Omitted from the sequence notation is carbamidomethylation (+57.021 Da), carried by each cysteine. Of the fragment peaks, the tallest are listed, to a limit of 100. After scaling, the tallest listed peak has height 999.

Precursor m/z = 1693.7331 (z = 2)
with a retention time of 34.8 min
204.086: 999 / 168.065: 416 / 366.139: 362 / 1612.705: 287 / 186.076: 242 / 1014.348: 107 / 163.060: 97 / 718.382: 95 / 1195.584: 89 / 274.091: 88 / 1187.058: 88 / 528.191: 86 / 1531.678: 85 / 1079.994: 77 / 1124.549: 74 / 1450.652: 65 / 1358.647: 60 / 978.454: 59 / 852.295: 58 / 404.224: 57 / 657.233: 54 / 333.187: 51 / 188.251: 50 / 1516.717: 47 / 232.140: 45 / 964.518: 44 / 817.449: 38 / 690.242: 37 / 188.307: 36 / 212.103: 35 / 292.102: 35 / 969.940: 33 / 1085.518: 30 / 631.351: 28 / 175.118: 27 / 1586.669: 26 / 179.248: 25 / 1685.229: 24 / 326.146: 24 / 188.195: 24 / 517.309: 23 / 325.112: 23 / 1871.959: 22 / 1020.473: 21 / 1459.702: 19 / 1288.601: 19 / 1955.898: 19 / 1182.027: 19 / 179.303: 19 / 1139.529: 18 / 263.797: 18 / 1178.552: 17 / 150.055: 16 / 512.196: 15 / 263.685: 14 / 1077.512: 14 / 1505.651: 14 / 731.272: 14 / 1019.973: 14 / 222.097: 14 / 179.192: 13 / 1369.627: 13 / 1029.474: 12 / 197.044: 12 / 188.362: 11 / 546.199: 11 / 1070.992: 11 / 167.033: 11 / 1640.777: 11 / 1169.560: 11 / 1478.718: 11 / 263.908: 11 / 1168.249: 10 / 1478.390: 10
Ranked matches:
1) ITPNNNGTYACFVSNLATGR, glycosylated (about 1216 Da of glycan, composition uncertain) | 90%
Neutral mass: 3385.452 Da
Assigned peaks: y1 +R = 175.12, y2 +G = 232.14, y3 +T = 333.19, y4 +A = 404.22, y5 +L = 517.31, y6 +N = 631.35, y7 +S = 718.38, y8 +V = 817.45, y9 +F = 964.52, y10 +C = 1124.55, y11 +A = 1195.58, y12 +Y = 1358.65, y13 +T = 1459.70, y14 +G = 1516.72, y18 = 1955.90, y18++ = 978.45, y11-NH3 = 1178.55, y18-NH3++ = 969.94, y19-H2O++ = 1019.97, HexNAc-2H2O = 168.07, HexNAc-H2O = 186.08, HexNAc = 204.09, HexHexNAc = 366.14, Hex2HexNAc = 528.19, Y0++ = 1085.52, Y1++ = 1187.06, Y2++ = 1288.60, Y3++ = 1369.63, Y4++ = 1450.65, Y5++ = 1531.68, PN internal = 212.10, PNN internal = 326.15, y19-H2O++ iso1 = 1020.47

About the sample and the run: Cleaved with trypsin. Fragmentation | HCD.